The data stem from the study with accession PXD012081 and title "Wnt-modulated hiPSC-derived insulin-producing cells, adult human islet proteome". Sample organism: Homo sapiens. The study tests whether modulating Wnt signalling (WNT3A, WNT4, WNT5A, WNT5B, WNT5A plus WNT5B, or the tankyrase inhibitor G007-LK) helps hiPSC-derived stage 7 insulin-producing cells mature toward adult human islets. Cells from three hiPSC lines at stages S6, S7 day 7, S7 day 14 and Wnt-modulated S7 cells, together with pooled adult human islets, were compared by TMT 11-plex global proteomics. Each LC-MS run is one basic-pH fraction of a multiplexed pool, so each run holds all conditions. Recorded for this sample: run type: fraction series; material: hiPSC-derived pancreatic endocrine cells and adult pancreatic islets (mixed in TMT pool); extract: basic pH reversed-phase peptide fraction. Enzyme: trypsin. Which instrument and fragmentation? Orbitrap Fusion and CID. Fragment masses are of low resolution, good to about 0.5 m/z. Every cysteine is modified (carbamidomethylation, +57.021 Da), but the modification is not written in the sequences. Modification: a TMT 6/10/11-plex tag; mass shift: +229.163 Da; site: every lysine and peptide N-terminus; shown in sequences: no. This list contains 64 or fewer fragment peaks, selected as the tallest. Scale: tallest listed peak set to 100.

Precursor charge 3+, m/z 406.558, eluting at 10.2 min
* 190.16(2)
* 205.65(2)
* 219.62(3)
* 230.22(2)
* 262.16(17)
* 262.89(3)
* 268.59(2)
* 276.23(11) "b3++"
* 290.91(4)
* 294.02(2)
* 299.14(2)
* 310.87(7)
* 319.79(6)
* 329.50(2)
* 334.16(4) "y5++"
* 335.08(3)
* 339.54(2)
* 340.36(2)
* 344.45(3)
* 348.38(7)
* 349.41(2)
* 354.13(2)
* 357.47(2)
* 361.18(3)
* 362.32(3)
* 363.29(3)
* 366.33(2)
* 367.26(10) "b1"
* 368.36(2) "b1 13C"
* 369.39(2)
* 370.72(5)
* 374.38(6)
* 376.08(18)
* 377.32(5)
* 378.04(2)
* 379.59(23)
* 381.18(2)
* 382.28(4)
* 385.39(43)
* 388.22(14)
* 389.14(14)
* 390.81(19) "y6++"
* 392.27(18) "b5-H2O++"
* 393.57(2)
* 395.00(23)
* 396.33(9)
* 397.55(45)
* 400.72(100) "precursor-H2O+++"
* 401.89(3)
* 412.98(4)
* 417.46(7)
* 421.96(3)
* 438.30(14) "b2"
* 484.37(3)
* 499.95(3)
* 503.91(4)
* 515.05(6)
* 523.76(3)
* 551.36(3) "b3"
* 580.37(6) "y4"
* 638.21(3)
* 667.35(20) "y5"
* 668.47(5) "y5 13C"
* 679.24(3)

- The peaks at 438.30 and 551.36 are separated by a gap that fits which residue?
  The spacing of 113.06 matches leucine or isoleucine (L/I), whose residue mass is 113.08.

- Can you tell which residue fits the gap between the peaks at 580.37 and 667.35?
  Delta = 86.98; match: serine (S) (residue mass 87.03).

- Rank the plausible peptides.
  HALSYNQR
ID confidence: high, 90%
Other possibilities: none found

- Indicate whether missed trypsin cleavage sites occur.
  The peptide contains none.

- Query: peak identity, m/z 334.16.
  The signal at m/z 334.16 is annotated y5++: the last 5 residues (SYNQR), charge 2+.